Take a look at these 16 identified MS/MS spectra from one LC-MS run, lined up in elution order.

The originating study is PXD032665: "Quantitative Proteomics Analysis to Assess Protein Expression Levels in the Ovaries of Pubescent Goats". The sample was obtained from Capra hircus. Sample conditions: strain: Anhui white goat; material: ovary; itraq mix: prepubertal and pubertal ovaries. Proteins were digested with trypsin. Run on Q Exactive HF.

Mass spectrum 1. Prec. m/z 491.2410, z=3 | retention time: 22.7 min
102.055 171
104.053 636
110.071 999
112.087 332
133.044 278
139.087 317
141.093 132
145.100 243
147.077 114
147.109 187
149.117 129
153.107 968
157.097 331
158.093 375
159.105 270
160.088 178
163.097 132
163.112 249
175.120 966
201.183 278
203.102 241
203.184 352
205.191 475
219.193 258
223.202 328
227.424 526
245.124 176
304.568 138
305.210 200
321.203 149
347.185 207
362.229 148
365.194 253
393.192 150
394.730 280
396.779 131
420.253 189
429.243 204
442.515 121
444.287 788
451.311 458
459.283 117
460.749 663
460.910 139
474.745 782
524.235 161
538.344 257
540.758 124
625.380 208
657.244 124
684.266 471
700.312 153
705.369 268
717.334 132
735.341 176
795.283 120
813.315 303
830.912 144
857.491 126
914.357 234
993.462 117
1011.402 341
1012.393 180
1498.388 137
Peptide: [iTRAQ8plex]-RPTEC[Carbamidomethyl]MMSR
Estimated probability: 99%
Mods: an iTRAQ 8-plex tag on the N-terminus and carbamidomethylation on C5 | Elemental formula: C51[13C]7H102N19[15N]O18S3 | Intensity explained: 32% | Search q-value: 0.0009 | Precursor neutral mass: 1470.701 Da
Marked peaks:
  175.120 y_1
  393.192 y_3
  524.235 y_4
  684.266 y_5
  813.315 y_6
  914.357 y_7
  1011.402 y_8
  394.730 b_4++
  474.745 b_5++
  158.093 y_1-NH3
  245.124 y_2-NH3
  795.283 y_6-H2O
  321.203 b_3-H2O++
  102.055 imm. E
  104.053 imm. M
  112.087 imm. R-NH3
  133.044 imm. C(cam)

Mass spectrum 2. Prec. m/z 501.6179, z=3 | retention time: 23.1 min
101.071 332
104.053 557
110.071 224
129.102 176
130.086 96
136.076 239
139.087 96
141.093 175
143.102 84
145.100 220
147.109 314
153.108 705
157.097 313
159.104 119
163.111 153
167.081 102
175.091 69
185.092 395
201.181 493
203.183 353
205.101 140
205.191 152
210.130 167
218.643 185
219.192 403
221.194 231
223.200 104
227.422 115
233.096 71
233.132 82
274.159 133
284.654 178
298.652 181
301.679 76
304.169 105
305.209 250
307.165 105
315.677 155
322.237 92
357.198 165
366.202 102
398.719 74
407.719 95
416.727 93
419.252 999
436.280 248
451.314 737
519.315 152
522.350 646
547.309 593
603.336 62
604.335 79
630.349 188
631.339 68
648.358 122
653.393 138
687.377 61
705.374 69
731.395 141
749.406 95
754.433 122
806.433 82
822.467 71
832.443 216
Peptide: [iTRAQ8plex]-NQTTTMAK[iTRAQ8plex]
Estimated probability: 99%
Mods: an iTRAQ 8-plex tag on the N-terminus and an iTRAQ 8-plex tag on K8 | Elemental formula: C49[13C]14H111N17[15N]2O20S | Intensity explained: 39% | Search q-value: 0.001 | Precursor neutral mass: 1501.832 Da
Marked peaks:
  451.314 y_1
  522.350 y_2
  653.393 y_3
  754.433 y_4
  419.252 b_1
  547.309 b_2
  648.358 b_3
  749.406 b_4
  630.349 b_3-H2O
  731.395 b_4-H2O
  832.443 b_5-H2O
  519.315 a_2
  101.071 imm. Q
  104.053 imm. M
  305.209 intact tag

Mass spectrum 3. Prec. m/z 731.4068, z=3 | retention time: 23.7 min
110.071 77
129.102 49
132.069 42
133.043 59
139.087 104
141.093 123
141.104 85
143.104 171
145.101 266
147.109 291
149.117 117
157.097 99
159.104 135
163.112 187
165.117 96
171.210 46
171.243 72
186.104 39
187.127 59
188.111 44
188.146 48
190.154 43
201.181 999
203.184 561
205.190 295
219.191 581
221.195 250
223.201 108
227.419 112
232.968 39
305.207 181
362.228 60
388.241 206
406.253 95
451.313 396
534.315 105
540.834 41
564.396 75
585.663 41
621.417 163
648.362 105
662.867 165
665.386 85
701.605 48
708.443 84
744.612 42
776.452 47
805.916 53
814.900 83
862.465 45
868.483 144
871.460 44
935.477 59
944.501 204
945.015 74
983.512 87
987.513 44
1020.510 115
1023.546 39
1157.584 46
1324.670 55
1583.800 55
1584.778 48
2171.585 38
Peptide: [iTRAQ8plex]-TQNK[iTRAQ8plex]EDC[Carbamidomethyl]SGLK[iTRAQ8plex]
Estimated probability: 99%
Mods: an iTRAQ 8-plex tag on the N-terminus, an iTRAQ 8-plex tag on K4, carbamidomethylation on C7 and an iTRAQ 8-plex tag on K11 | Elemental formula: C71[13C]21H158N25[15N]3O30S | Intensity explained: 21% | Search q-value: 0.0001 | Precursor neutral mass: 2191.199 Da
Marked peaks:
  451.313 y_1
  564.396 y_2
  621.417 y_3
  708.443 y_4
  868.483 y_5
  983.512 y_6
  406.253 b_1
  534.315 b_2
  648.362 b_3
  540.834 b_4++
  662.867 b_6++
  814.900 b_9++
  871.460 b_10++
  805.916 b_9-H2O++
  862.465 b_10-H2O++
  133.043 imm. C(cam)

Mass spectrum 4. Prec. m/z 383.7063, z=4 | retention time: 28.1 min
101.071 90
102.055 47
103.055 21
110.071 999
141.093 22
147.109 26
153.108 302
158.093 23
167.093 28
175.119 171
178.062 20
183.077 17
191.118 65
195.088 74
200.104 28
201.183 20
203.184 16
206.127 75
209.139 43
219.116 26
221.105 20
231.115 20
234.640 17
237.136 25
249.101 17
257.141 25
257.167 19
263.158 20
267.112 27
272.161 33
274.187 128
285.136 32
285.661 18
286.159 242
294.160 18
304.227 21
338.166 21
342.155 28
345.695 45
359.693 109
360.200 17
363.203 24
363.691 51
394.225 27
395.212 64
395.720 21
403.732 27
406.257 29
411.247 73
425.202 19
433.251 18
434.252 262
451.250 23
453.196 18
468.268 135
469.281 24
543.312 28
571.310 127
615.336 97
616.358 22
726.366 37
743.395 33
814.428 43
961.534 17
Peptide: [iTRAQ8plex]-EHFAQFGHVR
Estimated probability: 99%
Mods: an iTRAQ 8-plex tag on the N-terminus | Elemental formula: C63[13C]7H102N21[15N]O17 | Intensity explained: 76% | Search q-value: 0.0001 | Precursor neutral mass: 1530.796 Da
Marked peaks:
  175.119 y_1
  274.187 y_2
  411.247 y_3
  206.127 y_3++
  468.268 y_4
  234.640 y_4++
  615.336 y_5
  743.395 y_6
  814.428 y_7
  434.252 b_1
  571.310 b_2
  286.159 b_2++
  359.693 b_3++
  395.212 b_4++
  158.093 y_1-NH3
  394.225 y_3-NH3
  451.250 y_4-NH3
  726.366 y_6-NH3
  363.691 y_6-NH3++
  406.257 a_1
  543.312 a_2
  167.093 internal GH-CO
  195.088 internal GH
  200.104 internal AQ
  209.139 internal HV-CO
  237.136 internal HV
  257.141 internal HF-CO
  285.136 internal HF
  342.155 internal FGH
  101.071 imm. Q
  102.055 imm. E
  110.071 imm. H

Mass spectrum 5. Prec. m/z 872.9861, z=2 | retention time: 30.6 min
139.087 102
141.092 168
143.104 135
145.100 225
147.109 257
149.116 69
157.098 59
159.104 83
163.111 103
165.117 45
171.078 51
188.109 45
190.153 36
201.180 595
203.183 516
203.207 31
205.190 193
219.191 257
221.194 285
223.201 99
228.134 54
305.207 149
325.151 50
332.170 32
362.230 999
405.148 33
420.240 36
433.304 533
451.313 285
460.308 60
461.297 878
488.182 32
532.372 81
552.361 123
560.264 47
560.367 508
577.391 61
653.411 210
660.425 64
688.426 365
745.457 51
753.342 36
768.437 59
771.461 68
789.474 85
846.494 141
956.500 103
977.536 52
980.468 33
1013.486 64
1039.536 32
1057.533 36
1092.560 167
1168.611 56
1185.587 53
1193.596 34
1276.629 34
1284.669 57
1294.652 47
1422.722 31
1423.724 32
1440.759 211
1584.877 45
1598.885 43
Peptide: [iTRAQ8plex]-GVVQTGMDTTK[iTRAQ8plex]
Estimated probability: 99%
Mods: an iTRAQ 8-plex tag on the N-terminus and an iTRAQ 8-plex tag on K11 | Elemental formula: C60[13C]14H129N19[15N]2O24S | Intensity explained: 53% | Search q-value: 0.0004 | Source protein: Perilipin-4 (PLIN4, A0A452E3E5) | Taxon: Capra hircus | Precursor neutral mass: 1743.958 Da
Marked peaks:
  451.313 y_1
  552.361 y_2
  653.411 y_3
  768.437 y_4
  956.500 y_6
  1057.533 y_7
  1185.587 y_8
  1284.669 y_9
  362.230 b_1
  461.297 b_2
  560.367 b_3
  688.426 b_4
  789.474 b_5
  846.494 b_6
  977.536 b_7
  1092.560 b_8
  1193.596 b_9
  1294.652 b_10
  1039.536 y_7-H2O
  771.461 b_5-H2O
  1276.629 b_10-H2O
  433.304 a_2
  532.372 a_3
  228.134 internal VQ

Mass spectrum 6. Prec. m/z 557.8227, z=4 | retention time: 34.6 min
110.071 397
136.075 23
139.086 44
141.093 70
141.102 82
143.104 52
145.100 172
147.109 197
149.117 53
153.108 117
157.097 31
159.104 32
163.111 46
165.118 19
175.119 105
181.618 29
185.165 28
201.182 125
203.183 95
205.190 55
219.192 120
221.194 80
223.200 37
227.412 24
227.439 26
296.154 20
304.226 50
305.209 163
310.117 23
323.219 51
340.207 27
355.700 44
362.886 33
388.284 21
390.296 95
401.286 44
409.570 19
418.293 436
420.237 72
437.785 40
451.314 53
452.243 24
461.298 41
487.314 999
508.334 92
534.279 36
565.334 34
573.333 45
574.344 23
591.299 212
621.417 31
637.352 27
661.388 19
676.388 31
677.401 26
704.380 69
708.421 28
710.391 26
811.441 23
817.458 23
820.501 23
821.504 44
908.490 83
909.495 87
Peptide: [iTRAQ8plex]-DNGLLAK[iTRAQ8plex]PTHGDIIR
Estimated probability: 90%
Mods: an iTRAQ 8-plex tag on the N-terminus and an iTRAQ 8-plex tag on K7 | Elemental formula: C84[13C]14H166N28[15N]2O28 | Intensity explained: 28% | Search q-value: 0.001 | Precursor neutral mass: 2227.262 Da
Marked peaks:
  175.119 y_1
  401.286 y_3
  573.333 y_5
  710.391 y_6
  355.700 y_6++
  811.441 y_7
  908.490 y_8
  420.237 b_1
  534.279 b_2
  591.299 b_3
  704.380 b_4
  817.458 b_5
  676.388 a_4
  110.071 imm. H
  305.209 intact tag
  909.495 y_8 isotope

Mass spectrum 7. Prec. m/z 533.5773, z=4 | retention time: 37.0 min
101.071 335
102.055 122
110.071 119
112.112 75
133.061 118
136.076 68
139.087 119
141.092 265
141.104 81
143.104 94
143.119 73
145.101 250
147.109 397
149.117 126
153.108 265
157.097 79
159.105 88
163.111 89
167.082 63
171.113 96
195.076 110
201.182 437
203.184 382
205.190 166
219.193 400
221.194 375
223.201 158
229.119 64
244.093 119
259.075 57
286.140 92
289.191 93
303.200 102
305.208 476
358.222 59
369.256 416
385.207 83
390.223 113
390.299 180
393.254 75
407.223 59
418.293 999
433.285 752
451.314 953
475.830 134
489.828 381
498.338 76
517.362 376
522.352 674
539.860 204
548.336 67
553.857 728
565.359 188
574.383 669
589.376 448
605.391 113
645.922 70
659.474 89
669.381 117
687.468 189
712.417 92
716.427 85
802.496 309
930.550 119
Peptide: [iTRAQ8plex]-K[iTRAQ8plex]QLQAIEFNK[iTRAQ8plex]
Estimated probability: 99%
Mods: an iTRAQ 8-plex tag on the N-terminus, an iTRAQ 8-plex tag on K1 and an iTRAQ 8-plex tag on K10 | Elemental formula: C76[13C]21H163N24[15N]3O25 | Intensity explained: 34% | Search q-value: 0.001 | Source protein: Signal recognition particle subunit SRP72 (SRP72, A0A452FIK2) | Taxon: Capra hircus | Precursor neutral mass: 2130.280 Da
Marked peaks:
  451.314 y_1
  565.359 y_2
  712.417 y_3
  369.256 b_1++
  433.285 b_2++
  489.828 b_3++
  553.857 b_4++
  589.376 b_5++
  645.922 b_6++
  548.336 y_2-NH3
  101.071 imm. Q
  102.055 imm. E
  305.208 intact tag
Probable co-eluting peptide: [iTRAQ8plex]-IVGLDQM[Oxidation]AK[iTRAQ8plex] (3+), giving b_2 517.362, y_2 522.352, b_3 574.383, y_3 669.381, b_4 687.468, b_5 802.496, b_6 930.550

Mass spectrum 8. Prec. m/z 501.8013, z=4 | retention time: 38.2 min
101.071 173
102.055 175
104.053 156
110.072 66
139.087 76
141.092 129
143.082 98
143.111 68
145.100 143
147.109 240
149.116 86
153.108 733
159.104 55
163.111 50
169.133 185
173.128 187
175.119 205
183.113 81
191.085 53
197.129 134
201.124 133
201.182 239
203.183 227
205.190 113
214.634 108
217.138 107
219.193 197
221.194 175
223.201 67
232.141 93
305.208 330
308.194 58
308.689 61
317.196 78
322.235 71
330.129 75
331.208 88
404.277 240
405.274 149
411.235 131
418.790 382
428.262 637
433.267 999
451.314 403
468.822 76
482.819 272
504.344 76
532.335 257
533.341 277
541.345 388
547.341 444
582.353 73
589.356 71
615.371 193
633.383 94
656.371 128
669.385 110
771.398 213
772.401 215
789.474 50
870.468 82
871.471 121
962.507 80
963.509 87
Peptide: [iTRAQ8plex]-VK[iTRAQ8plex]QELESMK[iTRAQ8plex]
Estimated probability: 99%
Mods: an iTRAQ 8-plex tag on the N-terminus, an iTRAQ 8-plex tag on K2 and an iTRAQ 8-plex tag on K9 | Elemental formula: C67[13C]21H154N21[15N]3O25S | Intensity explained: 24% | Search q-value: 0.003 | Precursor neutral mass: 2003.176 Da
Marked peaks:
  451.314 y_1
  582.353 y_2
  669.385 y_3
  404.277 b_1
  418.790 b_2++
  482.819 b_3++
  547.341 b_4++
  101.071 imm. Q
  102.055 imm. E
  104.053 imm. M
  305.208 intact tag

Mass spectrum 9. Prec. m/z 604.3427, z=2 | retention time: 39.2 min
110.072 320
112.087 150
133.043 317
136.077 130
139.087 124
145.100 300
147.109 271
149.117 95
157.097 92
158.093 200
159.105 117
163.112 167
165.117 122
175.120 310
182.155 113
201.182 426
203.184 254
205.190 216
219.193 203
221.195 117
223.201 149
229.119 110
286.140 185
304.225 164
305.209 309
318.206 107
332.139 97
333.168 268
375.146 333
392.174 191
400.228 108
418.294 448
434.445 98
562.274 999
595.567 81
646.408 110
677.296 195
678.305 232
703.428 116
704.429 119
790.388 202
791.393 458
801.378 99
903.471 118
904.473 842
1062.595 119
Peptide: [iTRAQ8plex]-IIDGIC[Carbamidomethyl]GR
Estimated probability: 99%
Mods: an iTRAQ 8-plex tag on the N-terminus and carbamidomethylation on C6 | Elemental formula: C44[13C]7H90N15[15N]O15S | Intensity explained: 36% | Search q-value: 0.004 | Precursor neutral mass: 1206.671 Da
Marked peaks:
  175.120 y_1
  392.174 y_3
  562.274 y_5
  677.296 y_6
  790.388 y_7
  418.294 b_1
  646.408 b_3
  703.428 b_4
  158.093 y_1-NH3
  375.146 y_3-NH3
  286.140 internal IDG
  112.087 imm. R-NH3
  133.043 imm. C(cam)

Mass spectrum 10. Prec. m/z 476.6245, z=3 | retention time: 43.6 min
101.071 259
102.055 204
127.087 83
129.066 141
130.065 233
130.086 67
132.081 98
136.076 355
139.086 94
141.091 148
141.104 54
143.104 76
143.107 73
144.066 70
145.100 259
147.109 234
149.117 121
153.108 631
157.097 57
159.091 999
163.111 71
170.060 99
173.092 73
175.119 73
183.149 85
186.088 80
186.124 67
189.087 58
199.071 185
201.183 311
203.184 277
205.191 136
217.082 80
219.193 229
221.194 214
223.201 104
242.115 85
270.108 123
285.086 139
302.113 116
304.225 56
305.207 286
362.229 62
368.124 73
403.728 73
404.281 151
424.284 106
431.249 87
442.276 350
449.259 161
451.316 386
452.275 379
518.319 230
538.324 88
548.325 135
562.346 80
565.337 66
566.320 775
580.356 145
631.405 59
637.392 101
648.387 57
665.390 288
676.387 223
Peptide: [iTRAQ8plex]-VNLNQIPLGR
Estimated probability: 90%
Mods: an iTRAQ 8-plex tag on the N-terminus | Elemental formula: C56[13C]7H110N19[15N]O17 | Intensity explained: 10% | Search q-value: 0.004 | Precursor neutral mass: 1426.852 Da
Marked peaks:
  175.119 y_1
  442.276 y_4
  404.281 b_1
  518.319 b_2
  631.405 b_3
  101.071 imm. Q

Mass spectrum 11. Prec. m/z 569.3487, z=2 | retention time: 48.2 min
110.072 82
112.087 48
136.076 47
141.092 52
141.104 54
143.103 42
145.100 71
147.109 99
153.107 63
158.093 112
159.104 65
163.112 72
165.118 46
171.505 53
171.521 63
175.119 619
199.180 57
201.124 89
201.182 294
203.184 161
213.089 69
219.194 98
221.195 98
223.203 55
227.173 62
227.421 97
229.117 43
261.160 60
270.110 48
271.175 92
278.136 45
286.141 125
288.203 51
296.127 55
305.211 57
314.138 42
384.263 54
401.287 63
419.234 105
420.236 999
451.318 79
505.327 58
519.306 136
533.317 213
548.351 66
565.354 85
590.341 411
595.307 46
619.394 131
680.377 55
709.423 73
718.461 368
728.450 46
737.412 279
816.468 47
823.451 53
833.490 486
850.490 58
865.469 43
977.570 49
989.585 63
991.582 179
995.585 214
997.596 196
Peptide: [iTRAQ8plex]-DVAFLLR
Estimated probability: 99%
Mods: an iTRAQ 8-plex tag on the N-terminus | Elemental formula: C46[13C]7H88N13[15N]O13 | Intensity explained: 47% | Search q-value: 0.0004 | Precursor neutral mass: 1136.683 Da
Marked peaks:
  175.119 y_1
  288.203 y_2
  401.287 y_3
  548.351 y_4
  619.394 y_5
  718.461 y_6
  420.236 b_1
  519.306 b_2
  590.341 b_3
  737.412 b_4
  850.490 b_5
  158.093 y_1-NH3
  271.175 y_2-NH3
  384.263 y_3-NH3
  199.180 internal LL-CO
  227.173 internal LL
  261.160 internal FL
  112.087 imm. R-NH3
  305.211 intact tag

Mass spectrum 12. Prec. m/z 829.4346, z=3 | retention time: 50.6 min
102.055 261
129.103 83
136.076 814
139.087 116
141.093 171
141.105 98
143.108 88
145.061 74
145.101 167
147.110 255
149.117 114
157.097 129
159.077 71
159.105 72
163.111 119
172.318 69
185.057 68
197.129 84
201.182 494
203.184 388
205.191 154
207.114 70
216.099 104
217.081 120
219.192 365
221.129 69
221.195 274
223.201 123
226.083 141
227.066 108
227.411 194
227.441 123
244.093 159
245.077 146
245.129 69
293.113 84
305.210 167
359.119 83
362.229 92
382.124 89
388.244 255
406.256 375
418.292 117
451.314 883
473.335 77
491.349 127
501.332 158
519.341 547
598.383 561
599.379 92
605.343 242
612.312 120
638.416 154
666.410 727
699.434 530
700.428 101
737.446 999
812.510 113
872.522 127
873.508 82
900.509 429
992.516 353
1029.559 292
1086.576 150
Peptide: [iTRAQ8plex]-TLFAYEGTNEDELTFK[iTRAQ8plex]
Estimated probability: 99%
Mods: an iTRAQ 8-plex tag on the N-terminus and an iTRAQ 8-plex tag on K16 | Elemental formula: C99[13C]14H172N24[15N]2O36 | Intensity explained: 59% | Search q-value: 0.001 | Precursor neutral mass: 2485.282 Da
Marked peaks:
  451.314 y_1
  598.383 y_2
  699.434 y_3
  812.510 y_4
  406.256 b_1
  519.341 b_2
  666.410 b_3
  737.446 b_4
  900.509 b_5
  1029.559 b_6
  1086.576 b_7
  501.332 b_2-H2O
  491.349 a_2
  638.416 a_3
  159.077 internal GT
  216.099 internal TN
  217.081 internal ED-CO
  226.083 internal NE-H2O
  227.066 internal ED-H2O
  244.093 internal NE
  245.077 internal ED
  293.113 internal YE
  359.119 internal NED
  102.055 imm. E
  136.076 imm. Y
  305.210 intact tag

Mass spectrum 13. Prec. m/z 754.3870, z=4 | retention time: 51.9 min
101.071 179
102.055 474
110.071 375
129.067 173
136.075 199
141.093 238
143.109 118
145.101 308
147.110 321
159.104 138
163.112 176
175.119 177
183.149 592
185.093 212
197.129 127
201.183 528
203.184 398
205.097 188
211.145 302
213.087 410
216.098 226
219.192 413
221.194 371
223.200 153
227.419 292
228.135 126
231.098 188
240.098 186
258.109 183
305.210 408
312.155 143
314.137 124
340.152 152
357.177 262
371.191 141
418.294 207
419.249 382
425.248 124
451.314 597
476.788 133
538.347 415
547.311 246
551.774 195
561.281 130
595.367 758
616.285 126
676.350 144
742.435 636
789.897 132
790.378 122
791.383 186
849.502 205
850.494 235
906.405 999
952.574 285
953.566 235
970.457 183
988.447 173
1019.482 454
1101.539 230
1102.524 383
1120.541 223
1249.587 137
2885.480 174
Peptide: [iTRAQ8plex]-NQEDDLTETNLEQIDPIFGSK[iTRAQ8plex]
Estimated probability: 99%
Mods: an iTRAQ 8-plex tag on the N-terminus and an iTRAQ 8-plex tag on K21 | Elemental formula: C116[13C]14H208N32[15N]2O47 | Intensity explained: 43% | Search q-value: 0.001 | Precursor neutral mass: 3013.519 Da
Marked peaks:
  451.314 y_1
  538.347 y_2
  595.367 y_3
  742.435 y_4
  952.574 y_6
  476.788 y_6++
  419.249 b_1
  547.311 b_2
  676.350 b_3
  791.383 b_4
  906.405 b_5
  1019.482 b_6
  1120.541 b_7
  1249.587 b_8
  1102.524 b_7-H2O
  357.177 internal NLE
  371.191 internal LEQ
  101.071 imm. Q
  102.055 imm. E
  305.210 intact tag

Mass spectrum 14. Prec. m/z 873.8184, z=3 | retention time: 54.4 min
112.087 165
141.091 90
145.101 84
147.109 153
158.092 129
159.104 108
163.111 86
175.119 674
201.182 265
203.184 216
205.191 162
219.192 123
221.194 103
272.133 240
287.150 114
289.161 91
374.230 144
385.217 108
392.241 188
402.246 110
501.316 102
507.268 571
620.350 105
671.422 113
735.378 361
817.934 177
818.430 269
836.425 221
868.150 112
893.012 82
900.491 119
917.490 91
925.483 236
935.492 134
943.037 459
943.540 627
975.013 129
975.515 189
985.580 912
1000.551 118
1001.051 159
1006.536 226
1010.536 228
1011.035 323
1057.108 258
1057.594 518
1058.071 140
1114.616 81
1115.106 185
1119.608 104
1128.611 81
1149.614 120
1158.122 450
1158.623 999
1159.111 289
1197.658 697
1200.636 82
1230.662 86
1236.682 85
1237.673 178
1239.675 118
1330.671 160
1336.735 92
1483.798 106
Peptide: [iTRAQ8plex]-SDLDTVALFRPDGSAVAVVLNR
Estimated probability: 99%
Mods: an iTRAQ 8-plex tag on the N-terminus | Elemental formula: C108[13C]7H191N32[15N]O36 | Intensity explained: 63% | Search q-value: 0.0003 | Source protein: Glucosylceramidase (GBA1, A0A8C2N4S9) | Taxon: Capra hircus | Precursor neutral mass: 2618.433 Da
Marked peaks:
  175.119 y_1
  289.161 y_2
  402.246 y_3
  501.316 y_4
  671.422 y_6
  985.580 y_10
  1197.658 y_12
  943.037 y_18++
  1000.551 y_19++
  1057.108 y_20++
  1114.616 y_21++
  392.241 b_1
  507.268 b_2
  620.350 b_3
  735.378 b_4
  836.425 b_5
  935.492 b_6
  1006.536 b_7
  1119.608 b_8
  817.934 b_12++
  925.483 b_15++
  975.013 b_16++
  1010.536 b_17++
  158.092 y_1-NH3
  272.133 y_2-NH3
  385.217 y_3-NH3
  1336.735 y_13-NH3
  1483.798 y_14-NH3
  818.430 b_5-H2O
  917.490 b_6-H2O
  868.150 parent-NH3+++
  112.087 imm. R-NH3
  943.540 y_18++ isotope
  975.515 b_16++ isotope
  1001.051 y_19++ isotope
  1011.035 b_17++ isotope

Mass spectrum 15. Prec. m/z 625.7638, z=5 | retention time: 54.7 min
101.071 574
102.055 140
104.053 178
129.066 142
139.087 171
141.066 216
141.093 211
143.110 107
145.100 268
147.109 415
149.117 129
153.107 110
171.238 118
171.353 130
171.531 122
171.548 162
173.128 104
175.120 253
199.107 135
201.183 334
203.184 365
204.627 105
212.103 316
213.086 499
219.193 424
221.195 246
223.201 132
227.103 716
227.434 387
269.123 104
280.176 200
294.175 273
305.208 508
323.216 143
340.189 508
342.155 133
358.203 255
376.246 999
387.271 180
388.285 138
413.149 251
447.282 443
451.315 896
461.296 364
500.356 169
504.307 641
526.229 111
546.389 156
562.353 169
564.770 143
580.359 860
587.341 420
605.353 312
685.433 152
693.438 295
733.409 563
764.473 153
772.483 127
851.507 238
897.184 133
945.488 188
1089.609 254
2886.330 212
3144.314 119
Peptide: [iTRAQ8plex]-AAGTQPDMSILK[iTRAQ8plex]PELLSAIEK[iTRAQ8plex]
Estimated probability: 99%
Mods: an iTRAQ 8-plex tag on the N-terminus, an iTRAQ 8-plex tag on K12 and an iTRAQ 8-plex tag on K21 | Elemental formula: C118[13C]21H238N33[15N]3O41S | Intensity explained: 43% | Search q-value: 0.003 | Source protein: UBX domain-containing protein 6 (UBXN6, A0A8C2P745) | Taxon: Capra hircus | Precursor neutral mass: 3123.783 Da
Marked peaks:
  451.315 y_1
  580.359 y_2
  693.438 y_3
  764.473 y_4
  851.507 y_5
  376.246 b_1
  447.282 b_2
  504.307 b_3
  605.353 b_4
  733.409 b_5
  945.488 b_7
  562.353 y_2-H2O
  587.341 b_4-H2O
  772.483 internal LK[iTRAQ8plex]PE
  101.071 imm. Q
  102.055 imm. E
  104.053 imm. M
  305.208 intact tag

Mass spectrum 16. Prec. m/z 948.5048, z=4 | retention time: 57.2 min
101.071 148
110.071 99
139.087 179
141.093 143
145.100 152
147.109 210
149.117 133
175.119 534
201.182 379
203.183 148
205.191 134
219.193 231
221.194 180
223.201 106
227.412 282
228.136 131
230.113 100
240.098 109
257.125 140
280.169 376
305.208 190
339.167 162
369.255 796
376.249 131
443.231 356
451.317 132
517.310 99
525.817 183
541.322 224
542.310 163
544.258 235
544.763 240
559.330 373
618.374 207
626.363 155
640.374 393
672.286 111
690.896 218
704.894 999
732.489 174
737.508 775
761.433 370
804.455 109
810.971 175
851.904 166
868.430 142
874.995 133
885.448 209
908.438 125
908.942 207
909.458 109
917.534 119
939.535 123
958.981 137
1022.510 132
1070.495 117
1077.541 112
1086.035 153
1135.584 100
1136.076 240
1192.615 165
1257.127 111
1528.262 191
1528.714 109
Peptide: [iTRAQ8plex]-K[iTRAQ8plex]PSETQELVQQVLSLATQDSDNPDLRDR
Estimated probability: 90%
Mods: an iTRAQ 8-plex tag on the N-terminus and an iTRAQ 8-plex tag on K1 | Elemental formula: C146[13C]14H268N46[15N]2O57 | Intensity explained: 61% | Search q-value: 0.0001 | Precursor neutral mass: 3789.990 Da
Marked peaks:
  175.119 y_1
  559.330 y_4
  280.169 y_4++
  885.448 y_7
  443.231 y_7++
  544.258 y_9++
  851.904 y_15++
  908.438 y_16++
  1086.035 y_19++
  1135.584 y_20++
  737.508 b_1
  369.255 b_1++
  525.817 b_4++
  640.374 b_6++
  704.894 b_7++
  761.433 b_8++
  810.971 b_9++
  874.995 b_10++
  541.322 y_4-H2O
  542.310 y_4-NH3
  868.430 y_7-NH3
  1070.495 y_9-NH3
  1077.541 y_19-NH3++
  517.310 b_4-NH3++
  230.113 internal TQ
  257.125 internal QQ
  101.071 imm. Q
  544.763 y_9++ isotope
  908.942 y_16++ isotope
  1136.076 y_20++ isotope